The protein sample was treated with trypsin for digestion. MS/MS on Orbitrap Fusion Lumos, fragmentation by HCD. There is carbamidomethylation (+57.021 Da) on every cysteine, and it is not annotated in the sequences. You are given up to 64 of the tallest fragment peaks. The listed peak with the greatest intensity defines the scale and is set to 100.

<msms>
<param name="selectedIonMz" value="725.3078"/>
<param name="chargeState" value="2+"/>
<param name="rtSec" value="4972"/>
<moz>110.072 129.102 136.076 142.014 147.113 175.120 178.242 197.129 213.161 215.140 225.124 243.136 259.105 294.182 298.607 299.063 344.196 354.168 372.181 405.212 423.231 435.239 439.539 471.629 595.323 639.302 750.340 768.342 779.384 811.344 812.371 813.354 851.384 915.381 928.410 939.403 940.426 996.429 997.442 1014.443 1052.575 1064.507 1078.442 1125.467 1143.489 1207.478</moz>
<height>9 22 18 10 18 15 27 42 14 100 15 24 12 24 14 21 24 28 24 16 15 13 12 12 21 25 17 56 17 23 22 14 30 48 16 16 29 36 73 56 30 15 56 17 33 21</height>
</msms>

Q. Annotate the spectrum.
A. y1-H2O 129.10 | immonium Y 136.08 | y1 147.11 | a2 215.14 | b2-H2O 225.12 | b2 243.14 | y2 294.18 | b3-H2O 354.17 | b3 372.18 | y3-H2O 405.21 | y3 423.23 | y5 639.30 | y6-H2O 750.34 | y6 768.34 | y7-CH4SO 851.38 | y7 915.38 | y8-CH4SO 1014.44 | y8 1078.44 | y9-CH4SO 1143.49 | y9 1207.48

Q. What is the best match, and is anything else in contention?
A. ELEYM(ox)ETDEFK
Confidence in the match: very high